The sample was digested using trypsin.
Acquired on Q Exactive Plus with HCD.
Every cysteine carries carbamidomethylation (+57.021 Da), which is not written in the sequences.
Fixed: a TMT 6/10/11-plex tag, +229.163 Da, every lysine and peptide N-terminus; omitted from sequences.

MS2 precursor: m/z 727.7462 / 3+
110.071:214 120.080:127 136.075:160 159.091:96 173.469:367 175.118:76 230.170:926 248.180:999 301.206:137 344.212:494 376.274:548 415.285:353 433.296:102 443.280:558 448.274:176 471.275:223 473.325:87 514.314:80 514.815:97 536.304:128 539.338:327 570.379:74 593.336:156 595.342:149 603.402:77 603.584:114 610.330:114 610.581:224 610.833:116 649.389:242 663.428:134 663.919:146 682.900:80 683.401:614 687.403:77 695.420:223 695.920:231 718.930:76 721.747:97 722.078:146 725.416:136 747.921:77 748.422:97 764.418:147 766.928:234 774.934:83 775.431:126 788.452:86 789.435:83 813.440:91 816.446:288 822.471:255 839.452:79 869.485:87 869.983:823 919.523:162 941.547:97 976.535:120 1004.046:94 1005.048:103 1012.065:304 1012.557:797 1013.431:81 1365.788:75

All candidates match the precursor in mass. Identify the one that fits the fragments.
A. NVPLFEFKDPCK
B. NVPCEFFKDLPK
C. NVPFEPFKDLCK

Selected: C, NVPFEPFKDLCK.

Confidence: 99%
Annotated peaks:
* 120.080 = imm. F
* 230.170 = whole tag
* 344.212 = b1
* 376.274 = y1
* 415.285 = a2
* 443.280 = b2
* 536.304 = y2
* 649.389 = y3
* 683.401 = y7(2+)
* 687.403 = b4
* 721.747 = p-H2O(3+)
* 722.078 = p-NH3(3+)
* 747.921 = y8(2+)
* 748.422 = y8(2+) M+1
* 764.418 = y4
* 766.928 = b9(2+)
* 788.452 = a5
* 816.446 = b5
* 869.983 = y10(2+)
* 919.523 = y11(2+)
* 1365.788 = y7